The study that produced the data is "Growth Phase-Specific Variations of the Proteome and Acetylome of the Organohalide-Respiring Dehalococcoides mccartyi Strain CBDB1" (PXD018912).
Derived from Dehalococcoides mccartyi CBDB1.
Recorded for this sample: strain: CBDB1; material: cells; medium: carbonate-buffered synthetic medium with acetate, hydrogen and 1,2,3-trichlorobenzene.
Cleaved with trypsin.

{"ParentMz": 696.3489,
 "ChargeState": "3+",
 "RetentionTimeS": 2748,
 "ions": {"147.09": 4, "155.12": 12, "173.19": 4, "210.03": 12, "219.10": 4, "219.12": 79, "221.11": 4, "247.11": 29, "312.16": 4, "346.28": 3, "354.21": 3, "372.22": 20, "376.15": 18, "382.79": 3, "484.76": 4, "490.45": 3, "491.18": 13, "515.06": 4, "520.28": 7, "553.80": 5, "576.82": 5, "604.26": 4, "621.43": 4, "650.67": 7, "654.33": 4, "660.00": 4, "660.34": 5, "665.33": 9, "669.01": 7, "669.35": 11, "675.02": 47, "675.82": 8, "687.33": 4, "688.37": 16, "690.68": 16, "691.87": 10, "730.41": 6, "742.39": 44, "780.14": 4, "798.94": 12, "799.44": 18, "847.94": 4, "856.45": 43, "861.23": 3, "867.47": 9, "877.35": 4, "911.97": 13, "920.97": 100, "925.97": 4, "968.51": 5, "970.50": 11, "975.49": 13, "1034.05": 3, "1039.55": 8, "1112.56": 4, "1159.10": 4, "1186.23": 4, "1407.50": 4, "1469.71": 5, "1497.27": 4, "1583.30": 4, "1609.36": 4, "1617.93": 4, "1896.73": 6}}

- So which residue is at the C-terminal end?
  Lysine (K).

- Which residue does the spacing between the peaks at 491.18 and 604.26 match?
  The peaks are 113.08 apart, matching leucine or isoleucine (L/I) with residue mass 113.08.

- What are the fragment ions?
  372.22 y_3; 730.41 y_6; 867.47 y_7; 968.51 y_8; 484.76 y_8²⁺; 1039.55 y_9; 520.28 y_9²⁺; 576.82 y_10²⁺; 691.87 y_12²⁺; 742.39 y_13²⁺; 798.94 y_14²⁺; 856.45 y_15²⁺; 920.97 y_16²⁺; 970.50 y_17²⁺; 247.11 b_2; 376.15 b_3; 491.18 b_4; 604.26 b_5; 354.21 y_3-H2O; 911.97 y_16-H2O²⁺; 312.16 b_3-CH4SO; 219.12 a_2; 675.02 parent-CH4SO³⁺; 690.68 parent-NH3³⁺; 799.44 y_14²⁺ M+1

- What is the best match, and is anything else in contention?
  M(+15.99)VEDITTELATHETKPQK, confident

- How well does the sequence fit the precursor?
  We calculate m/z 696.3490, so the error is -0.2 ppm.